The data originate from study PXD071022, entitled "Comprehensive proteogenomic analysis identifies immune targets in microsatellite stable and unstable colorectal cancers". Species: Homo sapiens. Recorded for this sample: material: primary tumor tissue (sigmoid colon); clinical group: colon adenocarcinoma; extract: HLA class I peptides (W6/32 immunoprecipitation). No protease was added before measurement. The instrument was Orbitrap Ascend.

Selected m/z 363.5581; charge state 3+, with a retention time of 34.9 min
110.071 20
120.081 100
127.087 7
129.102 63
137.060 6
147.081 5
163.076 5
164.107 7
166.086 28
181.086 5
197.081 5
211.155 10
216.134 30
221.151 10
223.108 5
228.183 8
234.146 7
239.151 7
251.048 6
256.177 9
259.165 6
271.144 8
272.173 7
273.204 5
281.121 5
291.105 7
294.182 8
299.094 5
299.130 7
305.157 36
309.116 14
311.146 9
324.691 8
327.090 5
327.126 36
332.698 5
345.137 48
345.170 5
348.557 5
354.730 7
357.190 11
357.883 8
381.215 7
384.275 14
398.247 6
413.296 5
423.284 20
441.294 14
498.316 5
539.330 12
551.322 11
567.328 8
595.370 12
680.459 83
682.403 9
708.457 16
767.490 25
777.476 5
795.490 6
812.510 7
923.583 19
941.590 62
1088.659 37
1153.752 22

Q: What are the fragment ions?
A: 120.081 b2-NH3²⁺; 680.459 a7; 1088.659 p; 166.086 y1; 767.490 a8; 423.284 b4-H2O; 923.583 b9; 708.457 b7; 441.294 b4; 384.275 b3; 595.370 b6; 551.322 y5; 221.151 b4²⁺; 256.177 b2; 228.183 a2; 294.182 y2; 357.883 p-NH3³⁺; 324.691 y6²⁺; 239.151 b2-NH3; 354.730 b7²⁺; 381.215 y3; 398.247 b8²⁺; 795.490 b8; 777.476 b8-H2O

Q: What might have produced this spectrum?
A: RVKGPGISKF (confident, 99%)

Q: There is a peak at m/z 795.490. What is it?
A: m/z 795.490: b8, the first 8 residues (RVKGPGIS), charge 1+.

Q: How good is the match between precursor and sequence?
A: The error is +2.1 ppm, given a calculated m/z of 363.5573.